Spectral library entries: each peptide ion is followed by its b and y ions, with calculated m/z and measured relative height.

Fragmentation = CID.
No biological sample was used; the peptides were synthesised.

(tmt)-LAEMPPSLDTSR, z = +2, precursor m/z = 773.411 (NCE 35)
262.151 / 1 = y2 | 343.254 / 24 = b1 | 363.199 / 44 = y3 | 414.291 / 20 = b2 | 478.226 / 4 = y4 | 543.334 / 88 = b3 | 591.310 / 1 = y5 | 674.374 / 93 = b4
678.342 / 4 = y6 | 775.394 / 2 = y7 | 872.447 / 100 = y8 | 955.512 / 5 = b7 | 1003.488 / 43 = y9 | 1068.596 / 6 = b8 | 1132.530 / 18 = y10 | 1183.623 / 49 = b9
1203.567 / 36 = y11 | 1284.671 / 2 = b10 | 1371.703 / 5 = b11

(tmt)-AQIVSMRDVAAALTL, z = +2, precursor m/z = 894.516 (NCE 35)
301.207 / 5 = b1 | 429.266 / 12 = b2 | 508.300 / 3 = b7^2 | 542.350 / 11 = b3 | 565.813 / 13 = b8^2 | 615.347 / 6 = b9^2 | 641.418 / 14 = b4 | 650.866 / 15 = b10^2
686.384 / 44 = b11^2 | 721.903 / 54 = b12^2 | 728.450 / 5 = b5 | 744.416 / 2 = y14^2 | 773.440 / 2 = y8 | 778.445 / 100 = b13^2 | 828.969 / 68 = b14^2 | 859.491 / 3 = b6
929.541 / 2 = y9 | 1015.592 / 2 = b7 | 1060.582 / 3 = y10 | 1130.619 / 6 = b8 | 1147.614 / 9 = y11 | 1229.687 / 4 = b9 | 1246.682 / 10 = y12 | 1300.724 / 5 = b10
1359.766 / 5 = y13 | 1371.762 / 5 = b11 | 1442.799 / 6 = b12 | 1487.825 / 4 = y14 | 1555.883 / 4 = b13

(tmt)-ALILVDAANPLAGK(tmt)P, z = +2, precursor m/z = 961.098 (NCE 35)
301.207 / 2 = b1 | 414.291 / 6 = b2 | 473.328 / 1 = y2 | 527.375 / 13 = b3 | 530.350 / 5 = y3 | 601.387 / 4 = y4 | 640.460 / 14 = b4 | 641.372 / 3 = y11^2
697.914 / 2 = y12^2 | 714.471 / 1 = y5 | 739.528 / 12 = b5 | 810.998 / 4 = y14^2 | 811.524 / 17 = y6 | 854.555 / 22 = b6 | 903.566 / 100 = b14^2 | 925.592 / 19 = b7
996.629 / 17 = b8 | 1067.641 / 16 = y9 | 1110.672 / 15 = b9 | 1182.668 / 11 = y10 | 1281.736 / 7 = y11 | 1320.809 / 2 = b11 | 1391.846 / 3 = b12 | 1394.820 / 7 = y12
1448.867 / 2 = b13 | 1507.905 / 2 = y13 | 1620.989 / 1 = y14

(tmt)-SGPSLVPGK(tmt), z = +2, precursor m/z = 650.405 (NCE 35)
317.202 / 6 = b1 | 374.224 / 7 = b2 | 376.276 / 8 = y1 | 433.297 / 3 = y2 | 530.350 / 100 = y3 | 558.308 / 7 = b4 | 629.418 / 18 = y4 | 671.393 / 27 = b5
742.502 / 10 = y5 | 770.461 / 65 = b6 | 829.534 / 1 = y6 | 924.535 / 2 = b8 | 926.587 / 8 = y7 | 983.609 / 8 = y8

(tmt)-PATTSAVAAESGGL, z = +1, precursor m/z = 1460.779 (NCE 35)
499.308 / 7 = b3 | 600.355 / 13 = b4 | 687.387 / 29 = b5 | 758.425 / 60 = b6 | 857.493 / 100 = b7 | 928.530 / 72 = b8 | 999.567 / 61 = b9 | 1128.610 / 81 = b10
1215.642 / 30 = b11 | 1272.663 / 12 = b12 | 1329.685 / 53 = b13

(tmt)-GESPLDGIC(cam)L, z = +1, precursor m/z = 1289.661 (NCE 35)
416.234 / 4 = b2 | 503.266 / 7 = b3 | 713.403 / 6 = b5 | 787.402 / 3 = y7 | 828.430 / 100 = b6 | 874.434 / 1 = y8 | 885.452 / 13 = b7 | 998.536 / 23 = b8
1158.566 / 13 = b9

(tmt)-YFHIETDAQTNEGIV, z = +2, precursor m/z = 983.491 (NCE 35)
393.234 / 2 = b1 | 531.277 / 1 = y5 | 540.302 / 3 = b2 | 568.285 / 4 = b7^2 | 603.803 / 4 = b8^2 | 632.325 / 2 = y6 | 667.833 / 13 = b9^2 | 677.361 / 5 = b3
713.844 / 3 = y13^2 | 718.356 / 9 = b10^2 | 760.384 / 2 = y7 | 775.378 / 16 = b11^2 | 790.445 / 10 = b4 | 831.421 / 11 = y8 | 839.899 / 42 = b12^2 | 868.410 / 100 = b13^2
919.488 / 27 = b5 | 924.952 / 87 = b14^2 | 946.448 / 2 = y9 | 1020.535 / 4 = b6 | 1047.495 / 1 = y10 | 1135.562 / 15 = b7 | 1206.599 / 9 = b8 | 1334.658 / 15 = b9
1426.681 / 1 = y13 | 1435.706 / 4 = b10 | 1549.748 / 1 = b11

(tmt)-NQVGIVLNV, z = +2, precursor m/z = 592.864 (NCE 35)
232.129 / 23 = y2 | 344.213 / 1 = b1 | 345.213 / 26 = y3 | 444.282 / 36 = y4 | 472.272 / 10 = b2 | 557.366 / 10 = y5 | 571.340 / 31 = b3 | 614.387 / 5 = y6
628.362 / 5 = b4 | 713.456 / 5 = y7 | 741.446 / 100 = b5 | 840.514 / 81 = b6 | 841.514 / 27 = y8 | 953.598 / 62 = b7 | 1067.641 / 1 = b8

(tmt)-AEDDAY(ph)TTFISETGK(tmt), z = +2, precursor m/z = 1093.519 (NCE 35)
376.276 / 9 = y1 | 430.250 / 15 = b2 | 433.297 / 14 = y2 | 534.345 / 27 = y3 | 545.277 / 71 = b3 | 556.313 / 2 = y8^2 | 660.304 / 100 = b4 | 663.387 / 12 = y4
731.341 / 16 = b5 | 750.419 / 72 = y5 | 821.384 / 1 = y12^2 | 863.504 / 34 = y6 | 974.371 / 24 = b6 | 1010.572 / 26 = y7 | 1075.418 / 57 = b7 | 1111.620 / 17 = y8
1176.466 / 6 = b8 | 1212.667 / 26 = y9 | 1323.534 / 10 = b9 | 1436.618 / 39 = b10 | 1455.697 / 11 = y10 | 1523.650 / 1 = b11 | 1526.734 / 62 = y11 | 1641.761 / 42 = y12
1652.693 / 7 = b12 | 1753.741 / 1 = b13 | 1756.788 / 8 = y13 | 1810.762 / 3 = b14 | 1885.831 / 2 = y14

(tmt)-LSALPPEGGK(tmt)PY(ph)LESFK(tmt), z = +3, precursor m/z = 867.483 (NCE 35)
343.254 / 8 = b1 | 376.276 / 9 = y1 | 430.286 / 12 = b2 | 501.323 / 33 = b3 | 523.344 / 5 = y2 | 596.796 / 4 = y7^2 | 610.376 / 12 = y3 | 614.407 / 86 = b4
704.932 / 100 = b10^2 | 711.460 / 4 = b5 | 739.419 / 5 = y4 | 753.458 / 3 = b11^2 | 775.425 / 10 = y8^2 | 803.936 / 9 = y9^2 | 808.513 / 3 = b6 | 832.447 / 27 = y10^2
852.503 / 8 = y5 | 874.973 / 2 = b12^2 | 896.968 / 5 = y11^2 | 931.515 / 5 = b13^2 | 937.556 / 13 = b7 | 945.494 / 51 = y12^2 | 994.577 / 100 = b8 | 996.036 / 11 = b14^2
1039.552 / 1 = b15^2 | 1050.563 / 7 = y14^2 | 1051.599 / 3 = b9 | 1086.081 / 4 = y15^2 | 1095.532 / 6 = y6 | 1113.087 / 6 = b16^2 | 1129.597 / 15 = y16^2 | 1192.585 / 56 = y7
1408.856 / 3 = b10

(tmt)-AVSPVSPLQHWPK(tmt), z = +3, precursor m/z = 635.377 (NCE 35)
301.207 / 2 = b1 | 330.208 / 2 = y3^2 | 376.276 / 15 = y1 | 398.737 / 7 = y4^2 | 400.276 / 3 = b2 | 462.766 / 2 = y5^2 | 473.328 / 100 = y2 | 487.308 / 5 = b3
567.835 / 11 = y7^2 | 611.351 / 9 = y8^2 | 623.361 / 62 = b10^2 | 659.408 / 20 = y3 | 660.885 / 9 = y9^2 | 683.429 / 9 = b5 | 709.411 / 4 = y10^2 | 716.401 / 62 = b11^2
752.927 / 3 = y11^2 | 764.927 / 3 = b12^2 | 770.461 / 23 = b6 | 796.467 / 9 = y4 | 802.462 / 2 = y12^2 | 924.525 / 1 = y5 | 980.598 / 7 = b8 | 1108.656 / 16 = b9
1245.715 / 2 = b10

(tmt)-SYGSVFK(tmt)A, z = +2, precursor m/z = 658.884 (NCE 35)
317.202 / 17 = b1 | 447.313 / 14 = y2 | 480.266 / 16 = b2 | 537.287 / 13 = b3 | 594.381 / 40 = y3 | 614.361 / 100 = b7^2 | 624.319 / 34 = b4 | 693.450 / 11 = y4
723.387 / 29 = b5 | 780.482 / 10 = y5 | 837.503 / 33 = y6 | 870.456 / 14 = b6 | 1000.567 / 29 = y7